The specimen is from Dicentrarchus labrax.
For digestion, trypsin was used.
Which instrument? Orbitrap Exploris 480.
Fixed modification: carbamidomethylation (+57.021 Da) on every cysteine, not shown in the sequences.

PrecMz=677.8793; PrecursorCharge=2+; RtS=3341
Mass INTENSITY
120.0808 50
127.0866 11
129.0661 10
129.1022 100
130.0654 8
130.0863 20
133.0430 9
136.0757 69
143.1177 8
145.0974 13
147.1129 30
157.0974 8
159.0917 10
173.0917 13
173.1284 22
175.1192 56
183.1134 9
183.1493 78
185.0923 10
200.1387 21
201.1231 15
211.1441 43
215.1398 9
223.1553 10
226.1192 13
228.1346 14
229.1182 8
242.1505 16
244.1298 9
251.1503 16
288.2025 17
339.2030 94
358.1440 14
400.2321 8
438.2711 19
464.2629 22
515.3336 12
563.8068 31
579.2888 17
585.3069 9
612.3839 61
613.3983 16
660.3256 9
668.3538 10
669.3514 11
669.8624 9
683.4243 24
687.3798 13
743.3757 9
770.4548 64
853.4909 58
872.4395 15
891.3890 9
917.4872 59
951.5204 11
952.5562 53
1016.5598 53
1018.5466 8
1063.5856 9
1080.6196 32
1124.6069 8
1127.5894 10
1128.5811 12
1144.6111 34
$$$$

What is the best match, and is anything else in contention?
PLQVM[+15.9949]SAPNLLR [99%]

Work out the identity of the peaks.
175.12 -> y1, 183.15 -> a2, 200.14 -> internal-QV-CO, 211.14 -> b2, 228.13 -> internal-QV, 242.15 -> internal-LQ, 288.20 -> y2, 339.20 -> b3, 438.27 -> b4, 515.33 -> y4, 563.81 -> y10-H2O++, 585.31 -> b5, 612.38 -> y5, 683.42 -> y6, 743.38 -> b7, 770.45 -> y7, 853.49 -> y8-CH4SO, 917.49 -> y8, 952.56 -> y9-CH4SO, 1016.56 -> y9, 1080.62 -> y10-CH4SO, 1127.59 -> y10-NH3, 1144.61 -> y10

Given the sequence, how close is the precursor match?
+0.1 ppm, based on a calculated m/z of 677.8792.

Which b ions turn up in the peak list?
b2, b3, b4, b5 and b7.

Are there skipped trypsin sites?
The peptide contains none.